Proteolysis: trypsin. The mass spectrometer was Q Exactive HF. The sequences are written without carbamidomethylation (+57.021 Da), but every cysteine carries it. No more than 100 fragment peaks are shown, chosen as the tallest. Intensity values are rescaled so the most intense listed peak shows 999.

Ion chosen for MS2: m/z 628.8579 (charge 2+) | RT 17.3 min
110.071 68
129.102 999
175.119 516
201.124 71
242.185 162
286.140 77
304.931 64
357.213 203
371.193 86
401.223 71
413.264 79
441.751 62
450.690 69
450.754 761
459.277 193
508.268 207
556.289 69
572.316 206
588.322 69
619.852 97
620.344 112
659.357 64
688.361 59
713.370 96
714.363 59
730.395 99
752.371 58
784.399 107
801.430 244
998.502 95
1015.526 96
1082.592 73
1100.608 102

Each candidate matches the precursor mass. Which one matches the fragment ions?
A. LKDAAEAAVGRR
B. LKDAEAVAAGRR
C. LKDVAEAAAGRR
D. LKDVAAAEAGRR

Option D. Compare the matched b and y ions: 8 for A, 9 for B, 12 for C and 14 for D.

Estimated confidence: very strong, 99%
Fragment assignments:
175.119,y1+
459.277,y4+
588.322,y5+
659.357,y6+
730.395,y7+
801.430,y8+
401.223,y8++
450.754,y9++
1015.526,y10+
508.268,y10++
572.316,y11++
242.185,b2+
357.213,b3+
1082.592,b11+
713.370,y7-NH3+
784.399,y8-NH3+
441.751,y9-H2O++
998.502,y10-NH3+
619.852,precursor-H2O++
620.344,precursor-NH3++
286.140,internal DVA